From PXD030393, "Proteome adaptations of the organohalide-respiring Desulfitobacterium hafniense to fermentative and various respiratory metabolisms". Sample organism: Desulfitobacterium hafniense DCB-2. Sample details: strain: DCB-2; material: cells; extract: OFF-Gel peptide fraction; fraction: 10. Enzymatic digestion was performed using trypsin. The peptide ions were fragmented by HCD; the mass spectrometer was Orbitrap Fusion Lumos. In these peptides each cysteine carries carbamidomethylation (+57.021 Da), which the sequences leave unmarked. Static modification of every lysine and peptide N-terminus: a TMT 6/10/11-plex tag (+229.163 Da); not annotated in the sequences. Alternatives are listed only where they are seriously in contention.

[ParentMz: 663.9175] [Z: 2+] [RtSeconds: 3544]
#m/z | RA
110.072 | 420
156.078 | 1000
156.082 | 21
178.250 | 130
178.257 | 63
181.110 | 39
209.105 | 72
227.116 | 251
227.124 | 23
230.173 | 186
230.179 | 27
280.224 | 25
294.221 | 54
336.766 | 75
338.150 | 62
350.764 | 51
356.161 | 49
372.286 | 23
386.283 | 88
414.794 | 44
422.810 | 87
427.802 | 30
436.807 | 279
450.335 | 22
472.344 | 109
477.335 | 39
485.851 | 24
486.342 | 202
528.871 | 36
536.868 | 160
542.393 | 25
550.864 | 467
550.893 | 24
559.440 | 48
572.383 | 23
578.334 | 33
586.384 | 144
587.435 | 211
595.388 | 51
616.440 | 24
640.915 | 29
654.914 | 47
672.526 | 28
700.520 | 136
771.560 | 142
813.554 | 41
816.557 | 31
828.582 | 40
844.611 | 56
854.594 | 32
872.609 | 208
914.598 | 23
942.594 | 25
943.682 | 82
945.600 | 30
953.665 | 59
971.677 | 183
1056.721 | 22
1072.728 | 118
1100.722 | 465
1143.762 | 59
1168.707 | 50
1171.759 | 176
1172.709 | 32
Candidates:
1. KIATVEAH [99%]
Modified residues: only the fixed ones | Calculated monoisotopic mass: 1325.8073 Da | Precursor error: +9.9 ppm | Intensity explained: 77% | Bond coverage: 7 of 7 | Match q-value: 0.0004 | From protein: Rubrerythrin (Dhaf_0382, B8G1S6) | Location: 126-133 | Protein's organism: Desulfitobacterium hafniense | Neutral mass: 1325.820 Da | Peptide ends: one end was not made by the enzyme | Order not shown by the fragments: none
Peak labels:
ion	m/z
y1+ +H	156.08
y2+ +A	227.12
y3+ +E	356.16
b1+ +K	587.44
b2+ +I	700.52
b3+ +A	771.56
b4+ +T	872.61
b4++	436.81
b5+ +V	971.68
b5++	486.34
b6+ +E	1100.72
b6++	550.86
b7+ +A	1171.76
b7++	586.38
y2-H2O+	209.11
y3-H2O+	338.15
b4-H2O+	854.59
b4-H2O++	427.80
b5-H2O+	953.67
b5-H2O++	477.34
a1+	559.44
a2+	672.53
a4+	844.61
a5+	943.68
a6+	1072.73
a7+	1143.76
p-H2O++	654.91
Imm-H	110.07
whole tag	230.17